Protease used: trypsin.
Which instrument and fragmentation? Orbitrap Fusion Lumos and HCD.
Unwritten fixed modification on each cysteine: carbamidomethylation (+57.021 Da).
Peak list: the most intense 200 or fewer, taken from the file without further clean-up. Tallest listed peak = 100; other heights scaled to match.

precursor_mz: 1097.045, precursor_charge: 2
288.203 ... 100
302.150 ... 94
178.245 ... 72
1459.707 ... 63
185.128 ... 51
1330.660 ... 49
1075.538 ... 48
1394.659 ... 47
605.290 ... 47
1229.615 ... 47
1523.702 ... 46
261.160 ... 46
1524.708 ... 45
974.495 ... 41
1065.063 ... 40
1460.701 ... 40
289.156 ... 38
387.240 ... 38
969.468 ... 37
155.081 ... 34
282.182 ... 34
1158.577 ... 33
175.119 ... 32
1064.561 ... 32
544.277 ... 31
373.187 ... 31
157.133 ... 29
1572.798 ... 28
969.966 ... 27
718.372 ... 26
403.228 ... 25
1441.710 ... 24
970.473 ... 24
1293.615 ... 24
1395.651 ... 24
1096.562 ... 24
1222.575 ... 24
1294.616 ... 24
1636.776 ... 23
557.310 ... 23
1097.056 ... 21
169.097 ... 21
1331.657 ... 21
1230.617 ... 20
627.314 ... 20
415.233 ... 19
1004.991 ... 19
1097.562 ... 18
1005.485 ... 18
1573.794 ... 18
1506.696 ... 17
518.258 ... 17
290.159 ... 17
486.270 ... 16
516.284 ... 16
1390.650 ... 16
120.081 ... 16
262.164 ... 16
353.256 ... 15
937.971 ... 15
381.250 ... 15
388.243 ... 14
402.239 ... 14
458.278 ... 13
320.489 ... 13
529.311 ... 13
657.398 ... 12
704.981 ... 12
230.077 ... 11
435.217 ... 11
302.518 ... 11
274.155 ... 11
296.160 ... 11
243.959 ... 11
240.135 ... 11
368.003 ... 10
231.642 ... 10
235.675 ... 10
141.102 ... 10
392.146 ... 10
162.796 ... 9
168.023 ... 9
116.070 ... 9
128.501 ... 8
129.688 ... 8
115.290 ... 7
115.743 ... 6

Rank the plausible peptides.
AIAPGFIETAM[Oxidation]TQQLSDDIR, 0.99

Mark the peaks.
{"288.203": "y2", "302.150": "internal PGF", "1459.707": "y13-CH4SO", "185.128": "b2", "1330.660": "y12-CH4SO", "1075.538": "y9", "1394.659": "y12", "605.290": "y5", "1229.615": "y11-CH4SO", "1523.702": "y13", "261.160": "internal FI", "1524.708": "y13 M+1", "974.495": "y8", "1460.701": "y13-CH4SO M+1", "969.468": "y17 2+", "155.081": "internal PG", "282.182": "internal IAP", "1158.577": "y10-CH4SO", "175.119": "y1", "544.277": "internal PGFIE", "373.187": "internal APGF", "157.133": "a2", "969.966": "y17 2+ M+1", "718.372": "y6", "403.228": "y3", "970.473": "y17 2+ M+2", "1293.615": "y11", "1395.651": "y12 M+1", "1222.575": "y10", "1294.616": "y11 M+1", "1636.776": "y14", "557.310": "b6", "169.097": "internal AP", "1331.657": "y12-CH4SO M+1", "1230.617": "y11-CH4SO M+1", "415.233": "internal PGFI", "1004.991": "y18 2+", "1005.485": "y18 2+ M+1", "518.258": "y4", "120.081": "imm(F)", "262.164": "internal FI M+1", "529.311": "a6", "141.102": "internal AP-CO"}

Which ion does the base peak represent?
mz=288.203; ion=y2; description=the last 2 residues (IR), charge 1+